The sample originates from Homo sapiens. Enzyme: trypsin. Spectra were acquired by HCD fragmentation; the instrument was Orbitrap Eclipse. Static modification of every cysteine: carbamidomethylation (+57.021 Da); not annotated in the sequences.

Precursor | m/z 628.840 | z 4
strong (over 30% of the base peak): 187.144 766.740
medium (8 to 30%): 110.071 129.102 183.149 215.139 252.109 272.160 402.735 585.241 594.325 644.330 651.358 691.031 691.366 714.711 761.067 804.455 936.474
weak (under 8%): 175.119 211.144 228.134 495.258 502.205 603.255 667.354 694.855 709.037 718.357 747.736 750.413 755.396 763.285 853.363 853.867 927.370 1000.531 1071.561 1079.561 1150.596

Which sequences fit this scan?
TIGVAAKNQQITHANNTVSNFKR (prob. 99%)

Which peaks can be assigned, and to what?
mz,ion
175.119,y1
651.358,y5
1079.561,y9
1150.596,y10
644.330,y11^2
694.855,y12^2
936.474,y16^2
1000.531,y17^2
667.354,y17^3
691.031,y18^3
1071.561,y19^2
714.711,y19^3
747.736,y20^3
766.740,y21^3
215.139,b2
272.160,b3
187.144,a2
228.134,int. GVA
110.071,Imm-H
691.366,y18^3 isotope

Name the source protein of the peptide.
Heat shock protein 105 kDa (HSPH1, Q92598), residues 47 to 69.

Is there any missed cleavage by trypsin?
Uncut after K7 and K22; total 2.

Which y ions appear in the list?
y1, y5, y9, y10, y11, y12, y16, y17, y18, y19, y20 and y21.

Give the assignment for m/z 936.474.
The ion at m/z 936.474 is y16^2, corresponding to the last 16 residues (NQQITHANNTVSNFKR), charge 2+.